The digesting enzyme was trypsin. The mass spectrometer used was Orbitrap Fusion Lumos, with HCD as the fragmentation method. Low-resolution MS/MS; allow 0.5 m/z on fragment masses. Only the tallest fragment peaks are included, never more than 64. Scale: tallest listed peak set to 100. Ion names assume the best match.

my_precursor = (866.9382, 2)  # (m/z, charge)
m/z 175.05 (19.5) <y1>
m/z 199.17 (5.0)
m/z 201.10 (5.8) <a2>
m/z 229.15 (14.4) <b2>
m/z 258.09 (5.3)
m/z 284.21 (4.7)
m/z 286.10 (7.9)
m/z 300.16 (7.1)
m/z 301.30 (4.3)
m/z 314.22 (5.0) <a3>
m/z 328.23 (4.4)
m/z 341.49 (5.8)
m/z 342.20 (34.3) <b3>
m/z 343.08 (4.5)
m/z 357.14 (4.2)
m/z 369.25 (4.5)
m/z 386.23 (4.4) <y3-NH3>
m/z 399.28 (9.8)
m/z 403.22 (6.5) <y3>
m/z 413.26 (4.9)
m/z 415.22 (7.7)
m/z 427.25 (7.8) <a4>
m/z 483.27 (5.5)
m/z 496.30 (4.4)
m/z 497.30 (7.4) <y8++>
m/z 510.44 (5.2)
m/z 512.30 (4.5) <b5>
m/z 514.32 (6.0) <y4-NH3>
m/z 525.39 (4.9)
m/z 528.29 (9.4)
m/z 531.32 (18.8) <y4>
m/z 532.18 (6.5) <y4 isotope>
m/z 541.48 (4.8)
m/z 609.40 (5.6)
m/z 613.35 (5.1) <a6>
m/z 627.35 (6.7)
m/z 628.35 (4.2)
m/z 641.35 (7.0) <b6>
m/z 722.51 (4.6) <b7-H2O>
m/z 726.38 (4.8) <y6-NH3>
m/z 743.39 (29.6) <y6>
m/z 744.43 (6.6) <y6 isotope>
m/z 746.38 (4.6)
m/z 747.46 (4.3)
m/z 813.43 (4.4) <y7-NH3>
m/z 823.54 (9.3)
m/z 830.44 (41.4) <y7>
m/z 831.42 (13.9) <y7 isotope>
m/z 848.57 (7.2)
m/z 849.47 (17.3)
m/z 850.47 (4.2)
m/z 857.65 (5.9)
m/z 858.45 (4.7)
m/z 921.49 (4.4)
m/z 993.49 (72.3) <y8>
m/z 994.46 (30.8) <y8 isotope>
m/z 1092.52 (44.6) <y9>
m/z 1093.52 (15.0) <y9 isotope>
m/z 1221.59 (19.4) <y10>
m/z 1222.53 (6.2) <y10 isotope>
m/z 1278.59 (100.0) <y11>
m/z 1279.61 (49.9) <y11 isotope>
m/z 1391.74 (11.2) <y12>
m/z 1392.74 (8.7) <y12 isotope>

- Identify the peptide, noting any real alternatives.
  1. LDLIGEVYSPDQIDR 0.99

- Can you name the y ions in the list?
  y1, y3, y4, y6, y7, y8, y9, y10, y11 and y12.

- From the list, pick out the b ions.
  b2, b3, b5 and b6.

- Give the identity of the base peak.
  Identity of m/z 1278.59: y11 - the last 11 residues (GEVYSPDQIDR), charge 1+.

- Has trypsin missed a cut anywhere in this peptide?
  No missed sites.